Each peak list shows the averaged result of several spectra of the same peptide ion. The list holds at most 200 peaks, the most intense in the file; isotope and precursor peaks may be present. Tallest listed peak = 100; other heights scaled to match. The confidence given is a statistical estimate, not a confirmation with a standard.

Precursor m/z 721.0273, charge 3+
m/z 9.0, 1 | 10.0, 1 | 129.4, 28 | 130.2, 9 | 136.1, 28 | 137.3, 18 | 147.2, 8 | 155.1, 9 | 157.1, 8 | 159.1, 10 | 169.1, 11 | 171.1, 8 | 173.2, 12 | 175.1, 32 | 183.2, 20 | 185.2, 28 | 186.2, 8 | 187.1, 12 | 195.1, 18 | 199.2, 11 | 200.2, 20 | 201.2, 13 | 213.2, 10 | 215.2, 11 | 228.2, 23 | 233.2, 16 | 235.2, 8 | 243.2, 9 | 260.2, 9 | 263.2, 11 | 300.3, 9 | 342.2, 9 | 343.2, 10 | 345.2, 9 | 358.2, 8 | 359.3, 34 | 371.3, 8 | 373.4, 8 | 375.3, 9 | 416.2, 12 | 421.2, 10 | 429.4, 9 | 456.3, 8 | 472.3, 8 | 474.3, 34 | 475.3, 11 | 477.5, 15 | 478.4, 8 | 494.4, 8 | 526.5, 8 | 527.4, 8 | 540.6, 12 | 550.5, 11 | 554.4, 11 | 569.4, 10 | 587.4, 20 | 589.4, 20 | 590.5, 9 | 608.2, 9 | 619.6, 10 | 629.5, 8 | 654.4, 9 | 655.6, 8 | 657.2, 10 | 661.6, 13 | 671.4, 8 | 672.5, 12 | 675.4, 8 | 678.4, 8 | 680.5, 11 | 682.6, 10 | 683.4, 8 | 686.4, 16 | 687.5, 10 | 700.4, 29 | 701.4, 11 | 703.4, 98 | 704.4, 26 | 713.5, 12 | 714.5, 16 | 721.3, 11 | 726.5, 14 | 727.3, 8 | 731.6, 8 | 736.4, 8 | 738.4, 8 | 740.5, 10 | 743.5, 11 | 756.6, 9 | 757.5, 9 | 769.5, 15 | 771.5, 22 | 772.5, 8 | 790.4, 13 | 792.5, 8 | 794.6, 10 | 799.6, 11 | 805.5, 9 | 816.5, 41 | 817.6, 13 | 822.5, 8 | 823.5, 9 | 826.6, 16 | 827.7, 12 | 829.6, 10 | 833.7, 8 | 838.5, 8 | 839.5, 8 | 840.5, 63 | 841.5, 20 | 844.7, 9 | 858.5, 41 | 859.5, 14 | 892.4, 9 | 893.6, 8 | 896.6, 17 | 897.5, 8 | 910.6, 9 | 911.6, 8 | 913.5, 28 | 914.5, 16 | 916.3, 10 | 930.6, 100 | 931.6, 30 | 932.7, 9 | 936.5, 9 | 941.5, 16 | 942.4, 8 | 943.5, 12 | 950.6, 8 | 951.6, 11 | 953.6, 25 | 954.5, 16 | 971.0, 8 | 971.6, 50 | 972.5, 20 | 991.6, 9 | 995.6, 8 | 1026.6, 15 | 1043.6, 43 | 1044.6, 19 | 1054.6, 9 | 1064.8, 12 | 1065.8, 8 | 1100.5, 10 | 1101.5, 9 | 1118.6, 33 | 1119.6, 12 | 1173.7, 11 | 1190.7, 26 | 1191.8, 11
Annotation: 175.1 = y1+ | 359.3 = y3+ | 474.3 = y4+ | 589.4 = y5+ | 703.4 = y6+ | 816.5 = y7+ | 930.6 = y8+ | 1043.6 = y9+ | 1190.7 = y10+ | 731.6 = y13++ | 195.1 = b2+ | 358.2 = b3+ | 472.3 = b4+ | 700.4 = b6+ | 771.5 = b7+ | 858.5 = b8+ | 971.6 = b9+ | 1118.6 = b10+ | 844.7 = b15++ | 157.1 = y1-H2O+ | 456.3 = y4-H2O+ | 686.4 = y6-NH3+ | 913.5 = y8-NH3+ | 840.5 = b8-H2O+ | 136.1 = immonium Y | 475.3 = y4+ isotope | 590.5 = y5+ isotope | 701.4 = b6+ isotope | 704.4 = y6+ isotope | 772.5 = b7+ isotope | 817.6 = y7+ isotope | 841.5 = b8-H2O+ isotope | 859.5 = b8+ isotope | 914.5 = y8-NH3+ isotope | 931.6 = y8+ isotope | 972.5 = b9+ isotope | 1044.6 = y9+ isotope | 1119.6 = b10+ isotope | 1191.8 = y10+ isotope
Putative peptide: GHYNDLASLFLNINDDAIR, probability 99%
PTMs: none; Intensity explained: 46%; Cleavages seen: 15 of 18; Order taken from the database: G1-H2, D5-L6, A17-I18

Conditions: The sample was prepared from Zea mays. Acquired with HCD fragmentation. MS2 resolution: low (0.5 m/z tolerance).